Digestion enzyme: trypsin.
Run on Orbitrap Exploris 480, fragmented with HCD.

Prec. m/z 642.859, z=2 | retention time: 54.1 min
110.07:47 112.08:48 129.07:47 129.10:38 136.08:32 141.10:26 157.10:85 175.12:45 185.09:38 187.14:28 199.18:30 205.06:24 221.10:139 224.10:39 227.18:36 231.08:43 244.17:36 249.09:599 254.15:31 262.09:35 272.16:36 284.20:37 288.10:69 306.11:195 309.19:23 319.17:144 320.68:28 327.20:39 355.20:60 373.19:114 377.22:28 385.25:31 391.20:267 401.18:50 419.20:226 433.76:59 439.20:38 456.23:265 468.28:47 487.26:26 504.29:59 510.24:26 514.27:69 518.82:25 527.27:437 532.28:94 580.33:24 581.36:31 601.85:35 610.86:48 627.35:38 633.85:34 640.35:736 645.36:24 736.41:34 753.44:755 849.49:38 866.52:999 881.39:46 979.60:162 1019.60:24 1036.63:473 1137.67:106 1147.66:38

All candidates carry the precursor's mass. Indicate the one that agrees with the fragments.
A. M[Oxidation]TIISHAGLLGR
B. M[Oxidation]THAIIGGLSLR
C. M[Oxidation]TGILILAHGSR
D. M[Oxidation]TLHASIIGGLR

Pick C, M[Oxidation]TGILILAHGSR. b and y ions matched: 5 for A, 5 for B, 19 for C and 5 for D.

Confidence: 0.99
Identified fragments: y1 at 175.12; y3 at 319.17; y4 at 456.23; y5 at 527.27; y6 at 640.35; y6++ at 320.68; y7 at 753.44; y7++ at 377.22; y8 at 866.52; y8++ at 433.76; y9 at 979.60; y10 at 1036.63; y10++ at 518.82; y11 at 1137.67; b2 at 249.09; b3 at 306.11; b4 at 419.20; b5 at 532.28; b6 at 645.36; y4-NH3 at 439.20; y5-NH3 at 510.24; y7-NH3 at 736.41; y8-NH3 at 849.49; y10-NH3 at 1019.60; b2-CH4SO at 185.09; b2-H2O at 231.08; b3-H2O at 288.10; b4-CH4SO at 355.20; b4-H2O at 401.18; b5-CH4SO at 468.28; b5-H2O at 514.27; b6-CH4SO at 581.36; b6-H2O at 627.35; a2 at 221.10; a4 at 391.20; a5 at 504.29; precursor-CH4SO++ at 610.86; precursor-H2O++ at 633.85; internal IL-CO at 199.18; internal IL at 227.18; internal TGI-H2O at 254.15; internal TGI at 272.16; internal GIL at 284.20; internal TGIL at 385.25; imm H at 110.07